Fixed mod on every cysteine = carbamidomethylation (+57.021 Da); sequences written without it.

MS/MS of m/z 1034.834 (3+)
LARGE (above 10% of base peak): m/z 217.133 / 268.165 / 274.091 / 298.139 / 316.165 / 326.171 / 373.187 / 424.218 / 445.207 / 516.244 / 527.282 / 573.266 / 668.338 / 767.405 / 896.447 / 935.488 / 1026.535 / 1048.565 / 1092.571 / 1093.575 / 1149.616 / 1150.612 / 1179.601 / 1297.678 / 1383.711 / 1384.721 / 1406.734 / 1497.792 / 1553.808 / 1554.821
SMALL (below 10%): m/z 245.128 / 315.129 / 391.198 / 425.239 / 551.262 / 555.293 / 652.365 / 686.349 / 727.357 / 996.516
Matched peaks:
424.218 → y4+
668.338 → y6+
767.405 → y7+
896.447 → y8+
1092.571 → y10+
1179.601 → y11+
1406.734 → y13+
527.282 → b5+
727.357 → b7+
315.129 → internal AEN
326.171 → internal PVE
391.198 → internal YNI
425.239 → internal PVEV
1093.575 → y10+ isotope
Peptide call: VAENLEAGTCFINNYNISPVEVPFGGYK, probability 90%
Chemical formula: C140H208N34O44S
Calculated monoisotopic mass: 3101.4804 Da
Bonds covered: 9 of 27
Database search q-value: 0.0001
Measured neutral mass: 3101.480 Da

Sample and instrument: This sample is of Sparus aurata origin. The digestion used trypsin. The data come from Q Exactive.